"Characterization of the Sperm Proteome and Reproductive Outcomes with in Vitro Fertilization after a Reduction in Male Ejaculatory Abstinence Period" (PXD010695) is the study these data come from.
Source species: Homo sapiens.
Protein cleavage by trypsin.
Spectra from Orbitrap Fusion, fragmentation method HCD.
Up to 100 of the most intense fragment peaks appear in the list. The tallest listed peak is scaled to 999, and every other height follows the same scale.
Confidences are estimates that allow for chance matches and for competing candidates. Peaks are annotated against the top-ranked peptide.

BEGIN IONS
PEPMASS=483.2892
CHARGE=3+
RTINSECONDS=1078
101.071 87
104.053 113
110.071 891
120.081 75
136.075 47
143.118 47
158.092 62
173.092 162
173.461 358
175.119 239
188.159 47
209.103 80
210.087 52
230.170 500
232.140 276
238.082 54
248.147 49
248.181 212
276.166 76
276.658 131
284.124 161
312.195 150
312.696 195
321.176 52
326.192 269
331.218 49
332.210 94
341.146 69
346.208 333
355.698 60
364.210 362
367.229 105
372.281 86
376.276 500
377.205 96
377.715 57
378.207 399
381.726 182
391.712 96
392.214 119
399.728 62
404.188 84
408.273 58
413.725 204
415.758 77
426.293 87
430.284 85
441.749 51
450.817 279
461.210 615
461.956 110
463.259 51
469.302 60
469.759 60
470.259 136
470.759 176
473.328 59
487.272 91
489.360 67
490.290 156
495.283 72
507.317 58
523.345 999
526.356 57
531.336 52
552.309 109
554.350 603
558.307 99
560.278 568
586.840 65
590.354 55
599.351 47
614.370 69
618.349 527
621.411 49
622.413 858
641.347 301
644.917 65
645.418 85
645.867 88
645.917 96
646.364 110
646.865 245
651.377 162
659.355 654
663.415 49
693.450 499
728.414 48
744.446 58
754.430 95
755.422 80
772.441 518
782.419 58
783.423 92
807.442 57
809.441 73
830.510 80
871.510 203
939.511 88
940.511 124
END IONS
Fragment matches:
mz,ion
376.276,y(1)
523.345,y(2)
622.413,y(3)
693.450,y(4)
830.510,y(5)
415.758,y(5)^2
377.205,b(1)
490.290,b(2)
618.349,b(3)
378.207,b(4)^2
413.725,b(5)^2
463.259,b(6)^2
426.293,b(2)-CH4SO
554.350,b(3)-CH4SO
590.354,a(3)
461.956,parent-CH4SO^3
101.071,imm(Q)
104.053,imm(M)
110.071,imm(H)
120.081,imm(F)
230.170,intact tag
Peptide: [TMT6plex]-M[Oxidation]IQHAVFK[TMT6plex]
Match probability: 0.99
Other candidates: nothing close
Modifications: a TMT 6/10/11-plex tag on the N-terminus, oxidation on M1 and a TMT 6/10/11-plex tag on K8; Calculated monoisotopic mass: 1446.8423 Da; Backbone bonds with an ion: 7 of 7; Protein: Signal recognition particle subunit SRP54 (SRP54, P61011); Taxon: Homo sapiens